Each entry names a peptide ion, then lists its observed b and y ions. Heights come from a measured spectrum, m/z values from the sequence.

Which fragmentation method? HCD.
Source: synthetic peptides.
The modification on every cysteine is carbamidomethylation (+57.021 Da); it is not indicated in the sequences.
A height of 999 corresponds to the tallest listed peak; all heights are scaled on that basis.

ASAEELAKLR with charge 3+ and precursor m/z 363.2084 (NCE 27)
159.076	500	b2
175.119	160	y1
244.171	30	y4++
288.203	180	y2
300.713	110	y5++
365.235	230	y6++
416.298	270	y3
429.756	500	y7++
465.274	939	y8++
487.335	719	y4
508.790	999	y9++
600.419	549	y5
729.462	599	y6
858.504	290	y7

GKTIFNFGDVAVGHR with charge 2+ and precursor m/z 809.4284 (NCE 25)
175.119	100	y1
186.124	70	b2
287.171	70	b3
312.178	40	y2
369.199	130	y3
400.255	100	b4
468.268	40	y4
539.305	70	y5
547.324	50	b5
609.804	40	y11++
638.373	90	y6
661.367	40	b6
666.346	70	y12++
716.870	190	y13++
808.435	999	b7
810.422	250	y8
865.457	30	b8
957.490	190	y9
980.484	90	b9
1071.533	390	y10
1079.552	30	b10
1218.601	420	y11
1249.658	60	b12
1331.686	90	y12
1432.733	70	y13
1443.738	50	b14

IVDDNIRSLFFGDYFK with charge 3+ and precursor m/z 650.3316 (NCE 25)
213.160	130	b2
457.245	30	y3
587.317	10	b10++
629.293	30	y5
640.327	20	y10++
753.891	30	y12++
776.361	30	y6
811.404	70	y13++
868.918	999	y14++
918.452	300	y15++
923.430	40	y7
1026.558	10	b9

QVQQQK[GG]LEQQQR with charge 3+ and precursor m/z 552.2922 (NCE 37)
175.119	160	y1
228.134	100	b2
303.178	160	y2
356.193	60	b3
431.236	270	y3
484.251	40	b4
522.283	40	y7++
559.295	619	y4
586.313	10	y8++
612.310	70	b5
612.820	20	b9++
676.849	10	b10++
688.337	999	y5
801.421	639	y6
1043.559	110	y7
1171.618	30	y8
1299.676	10	y9

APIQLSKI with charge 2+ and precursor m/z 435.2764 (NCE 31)
132.102	320	y1
169.097	679	b2
260.197	350	y2
282.181	120	b3
347.229	480	y3
399.758	999	y7++
410.240	200	b4
460.313	460	y4
523.324	120	b5
588.372	739	y5
610.356	80	b6
701.456	659	y6
738.451	50	b7
798.508	160	y7

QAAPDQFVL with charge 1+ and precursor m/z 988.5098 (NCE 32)
200.103	476	b2
271.140	606	b3
483.220	678	b5
611.278	345	b6
718.377	999	y6
758.347	392	b7
857.415	285	b8

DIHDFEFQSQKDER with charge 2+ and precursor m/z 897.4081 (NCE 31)
175.119	150	y1
229.118	20	b2
304.162	310	y2
366.177	440	b3
419.188	100	y3
481.204	380	b4
519.254	20	y8++
547.283	70	y4
628.273	140	b5
657.310	50	y10++
675.342	50	y5
714.823	90	y11++
757.315	210	b6
762.374	210	y6
783.353	999	y12++
839.895	230	y13++
890.433	160	y7
904.384	80	b7
1032.442	80	b8
1037.501	390	y8
1166.544	280	y9
1247.533	20	b10
1313.612	420	y10
1375.628	30	b11
1428.639	490	y11
1490.655	70	b12
1565.698	40	y12
1619.697	30	b13

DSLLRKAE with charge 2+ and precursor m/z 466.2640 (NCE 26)
148.060	160	y1
203.066	140	b2
219.098	160	y2
308.692	40	y5++
316.150	80	b3
347.193	60	y3
357.219	10	b6++
365.235	370	y6++
392.737	519	b7++
408.751	999	y7++
429.234	20	b4
503.294	180	y4
585.336	60	b5
616.378	350	y5
713.430	160	b6
729.462	150	y6
784.468	60	b7

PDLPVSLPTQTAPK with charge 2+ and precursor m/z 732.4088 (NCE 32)
147.113	60	y1
213.087	999	b2
244.166	200	y2
315.203	30	y3
326.171	380	b3
416.250	30	y4
423.224	60	b4
522.292	40	b5
544.309	20	y5
569.827	140	y11++
609.324	30	b6
626.369	40	y12++
645.357	20	y6
722.408	30	b7
742.409	460	y7
855.493	80	y8
920.509	10	b9
942.525	270	y9
1041.594	100	y10
1138.647	460	y11
1251.731	20	y12
1366.758	20	y13

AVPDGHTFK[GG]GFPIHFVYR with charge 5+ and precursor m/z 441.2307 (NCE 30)
171.113	320	b2
175.119	100	y1
268.166	50	b3
311.176	40	y7+++
338.182	120	y2
361.193	649	y5++
417.735	150	y6++
437.251	290	y3
466.261	440	y7++
539.795	80	y8++
568.306	120	y9++
584.319	999	y4
588.311	80	y13+++
607.318	80	y14+++
645.660	310	y15+++
689.375	120	y10++
721.378	699	y5
762.909	80	y11++
813.433	80	y12++
834.462	130	y6
931.515	290	y7
1135.605	60	y9

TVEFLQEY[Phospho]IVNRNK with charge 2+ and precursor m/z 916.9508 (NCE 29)
147.113	50	y1
201.123	529	b2
261.156	160	y2
330.166	839	b3
417.257	180	y3
477.234	659	b4
531.300	549	y4
590.318	200	b5
622.295	120	y9++
630.368	400	y5
678.837	440	y10++
718.377	80	b6
743.452	270	y6
752.371	999	y11++
816.893	959	y12++
847.420	140	b7
866.427	150	y13++
986.482	500	y7
1090.449	130	b8
1115.525	619	y8
1203.533	70	b9
1243.583	460	y9
1356.667	420	y10
1503.736	170	y11
1632.778	130	y12

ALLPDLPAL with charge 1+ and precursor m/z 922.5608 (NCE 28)
185.128	90	b2
203.139	10	y2
298.213	210	b3
300.192	949	y3
395.265	30	b4
413.276	160	y4
510.292	659	b5
623.376	639	b6
625.356	999	y6
720.429	50	b7
738.440	210	y7
791.466	40	b8

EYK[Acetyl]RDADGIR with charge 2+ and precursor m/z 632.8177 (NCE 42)
175.119	829	y1
345.224	999	y3
460.251	50	y4
463.219	40	b3
531.289	210	y5
568.296	50	y9++
619.320	50	b4
646.315	200	y6
734.347	80	b5
920.411	310	b7
977.432	140	b8

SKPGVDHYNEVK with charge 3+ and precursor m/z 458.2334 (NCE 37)
147.113	999	y1
157.097	50	b3++
216.134	450	b2
246.181	719	y2
375.224	70	y3
395.198	120	y6++
452.712	130	y7++
489.267	310	y4
502.246	40	y8++
530.757	320	y9++
579.283	350	y10++
652.330	410	y5
789.389	420	y6
904.416	320	y7
1003.484	90	y8
1060.506	280	y9